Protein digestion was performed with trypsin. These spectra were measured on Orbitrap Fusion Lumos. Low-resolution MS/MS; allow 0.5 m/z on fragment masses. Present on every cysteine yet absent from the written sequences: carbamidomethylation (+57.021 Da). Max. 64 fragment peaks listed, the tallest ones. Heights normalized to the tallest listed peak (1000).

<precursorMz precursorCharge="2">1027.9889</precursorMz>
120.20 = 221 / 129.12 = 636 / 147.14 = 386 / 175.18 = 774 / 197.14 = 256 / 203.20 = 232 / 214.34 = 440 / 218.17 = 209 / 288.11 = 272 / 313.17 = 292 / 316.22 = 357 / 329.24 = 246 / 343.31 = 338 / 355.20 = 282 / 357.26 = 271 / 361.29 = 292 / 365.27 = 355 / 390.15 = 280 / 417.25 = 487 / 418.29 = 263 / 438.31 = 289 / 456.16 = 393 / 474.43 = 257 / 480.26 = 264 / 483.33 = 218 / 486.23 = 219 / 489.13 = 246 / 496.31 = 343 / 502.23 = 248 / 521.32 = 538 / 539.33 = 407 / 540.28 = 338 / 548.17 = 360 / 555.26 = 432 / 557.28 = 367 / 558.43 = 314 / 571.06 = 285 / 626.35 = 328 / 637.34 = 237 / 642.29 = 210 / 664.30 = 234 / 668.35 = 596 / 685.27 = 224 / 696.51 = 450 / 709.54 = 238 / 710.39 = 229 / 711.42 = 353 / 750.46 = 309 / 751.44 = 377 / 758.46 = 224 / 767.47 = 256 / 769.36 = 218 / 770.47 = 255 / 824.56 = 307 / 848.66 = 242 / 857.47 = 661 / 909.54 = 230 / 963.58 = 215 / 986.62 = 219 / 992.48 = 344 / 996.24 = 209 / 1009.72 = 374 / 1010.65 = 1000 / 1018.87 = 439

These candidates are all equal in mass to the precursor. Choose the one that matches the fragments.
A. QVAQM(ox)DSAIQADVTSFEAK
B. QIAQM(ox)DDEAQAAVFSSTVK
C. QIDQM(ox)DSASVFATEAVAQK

Answer: B (QIAQM(ox)DDEAQAAVFSSTVK). Count the b and y ions that match: 4 for A, 9 for B and 4 for C.

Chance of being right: 99%
Interpreted peaks: 129.12 is y1-H2O | 668.35 is y6 | 521.32 is y5 | 214.34 is a2 | 1018.87 is prec-H2O²⁺ | 147.14 is y1 | 313.17 is b3 | 767.47 is y7 | 329.24 is y3-H2O | 909.54 is y9 | 685.27 is b6-H2O | 120.20 is imm(F)